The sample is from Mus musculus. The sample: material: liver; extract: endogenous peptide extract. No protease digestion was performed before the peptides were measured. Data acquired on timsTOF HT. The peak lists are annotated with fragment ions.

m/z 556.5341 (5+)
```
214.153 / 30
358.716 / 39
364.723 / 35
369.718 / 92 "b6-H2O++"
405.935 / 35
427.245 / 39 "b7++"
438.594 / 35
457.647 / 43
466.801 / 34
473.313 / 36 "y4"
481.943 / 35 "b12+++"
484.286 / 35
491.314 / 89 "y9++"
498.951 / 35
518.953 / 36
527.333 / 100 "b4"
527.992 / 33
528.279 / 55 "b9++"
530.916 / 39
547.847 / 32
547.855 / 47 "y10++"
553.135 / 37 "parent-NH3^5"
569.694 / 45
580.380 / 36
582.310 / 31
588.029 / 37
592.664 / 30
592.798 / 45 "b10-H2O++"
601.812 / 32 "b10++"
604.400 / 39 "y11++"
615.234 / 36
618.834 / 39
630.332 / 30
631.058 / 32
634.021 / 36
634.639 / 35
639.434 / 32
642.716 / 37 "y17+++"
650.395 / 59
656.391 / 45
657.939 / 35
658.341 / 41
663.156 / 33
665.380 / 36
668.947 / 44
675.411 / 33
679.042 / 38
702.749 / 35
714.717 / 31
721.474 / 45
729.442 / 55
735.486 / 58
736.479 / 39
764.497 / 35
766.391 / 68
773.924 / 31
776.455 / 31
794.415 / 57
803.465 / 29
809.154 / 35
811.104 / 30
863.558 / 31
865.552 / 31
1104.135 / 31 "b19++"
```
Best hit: [+42.0106]-SLRKQTPSDFLKQIIGRPVVVKLN
P(correct): 0.90
Could also be: none
Mass error: +2.2 ppm; Intensity explained: 27%; Bonds covered: 10 of 23; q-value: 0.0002; Neutral mass: 2777.634 Da; Order taken from the database: S1-K4, Q5-P7, S8-D9, L11-K12, G16-V19, V21-N24